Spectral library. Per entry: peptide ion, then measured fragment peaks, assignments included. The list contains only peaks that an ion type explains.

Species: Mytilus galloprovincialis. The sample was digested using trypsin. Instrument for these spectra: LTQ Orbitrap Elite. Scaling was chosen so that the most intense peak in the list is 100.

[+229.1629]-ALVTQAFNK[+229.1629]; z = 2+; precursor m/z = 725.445
m/z 101.070 (3) = imm Q
m/z 120.080 (4) = imm F
m/z 230.170 (100) = whole tag
m/z 273.212 (21) = a_1
m/z 301.207 (48) = b_1
m/z 376.275 (21) = y_1
m/z 386.296 (19) = a_2
m/z 414.291 (57) = b_2
m/z 473.291 (4) = y_2-NH3
m/z 485.364 (8) = a_3
m/z 490.317 (20) = y_2
m/z 513.359 (34) = b_3
m/z 586.411 (4) = a_4
m/z 614.406 (23) = b_4
m/z 637.385 (25) = y_3
m/z 708.422 (27) = y_4
m/z 714.472 (9) = a_5
m/z 742.465 (29) = b_5
m/z 785.501 (3) = a_6
m/z 813.502 (26) = b_6
m/z 819.451 (7) = y_5-NH3
m/z 836.480 (15) = y_5
m/z 932.569 (5) = a_7
m/z 937.529 (39) = y_6
m/z 960.567 (11) = b_7
m/z 1036.597 (20) = y_7
m/z 1074.608 (4) = b_8
m/z 1149.678 (7) = y_8
m/z 1449.872 (6) = precursor
Conf.: secure, 99%

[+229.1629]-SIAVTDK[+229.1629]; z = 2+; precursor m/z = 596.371
m/z 230.170 (100) = whole tag
m/z 289.207 (12) = a_1
m/z 317.202 (35) = b_1
m/z 376.276 (48) = y_1
m/z 402.291 (13) = a_2
m/z 430.286 (34) = b_2
m/z 473.329 (8) = a_3
m/z 491.303 (8) = y_2
m/z 501.323 (51) = b_3
m/z 572.397 (8) = a_4
m/z 592.351 (33) = y_3
m/z 600.392 (27) = b_4
m/z 691.418 (16) = y_4
m/z 701.436 (7) = b_5
m/z 762.455 (25) = y_5
m/z 816.465 (30) = b_6
m/z 875.534 (25) = y_6
m/z 1191.729 (13) = precursor
Conf.: secure, 99%